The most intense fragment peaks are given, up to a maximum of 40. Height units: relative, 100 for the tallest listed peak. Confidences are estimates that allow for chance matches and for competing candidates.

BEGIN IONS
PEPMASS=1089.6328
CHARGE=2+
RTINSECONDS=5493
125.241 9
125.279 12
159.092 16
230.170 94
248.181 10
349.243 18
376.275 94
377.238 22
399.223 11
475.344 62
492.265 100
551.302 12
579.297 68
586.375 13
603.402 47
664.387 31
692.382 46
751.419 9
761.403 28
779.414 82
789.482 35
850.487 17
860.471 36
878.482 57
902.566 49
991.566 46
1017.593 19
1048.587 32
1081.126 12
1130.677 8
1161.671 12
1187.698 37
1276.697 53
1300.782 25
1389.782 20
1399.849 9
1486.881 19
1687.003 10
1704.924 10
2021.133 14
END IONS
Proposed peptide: [TMT6plex]-FDSISVLGLDLWQVK[TMT6plex]
How sure: confident, 99%
Close rivals: none close
PTMs: a TMT 6/10/11-plex tag on the N-terminus and a TMT 6/10/11-plex tag on K15 | Calculated mass: 2177.2502 Da | Error: +0.4 ppm | Source protein: Calreticulin (A0A8C5F686) | Residues: 310-324 | Order taken from the database: none
Explained peaks:
492.265 b2
230.170 tag ion
376.275 y1
779.414 b5
579.297 b3
475.344 y2
878.482 b6
1276.697 b10
902.566 y5
603.402 y3
692.382 b4
991.566 b7
1187.698 y8
860.471 b6-H2O
789.482 y4
1048.587 b8
664.387 a4
761.403 b5-H2O
1300.782 y9
377.238 b1
1389.782 b11
1017.593 y6
1486.881 y11
349.243 a1
850.487 a6
159.092 imm(W)
586.375 y3-NH3
1081.126 prec-NH3++
1161.671 b9
551.302 a3
399.223 int LGLD
1687.003 y13
1399.849 y10
751.419 a5
1130.677 y7

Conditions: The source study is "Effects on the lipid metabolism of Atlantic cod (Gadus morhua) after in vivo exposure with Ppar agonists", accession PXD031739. Organism: Gadus morhua. Sample conditions: material: liver. The protease here was trypsin. Fragment spectra were generated by HCD and measured on Q Exactive.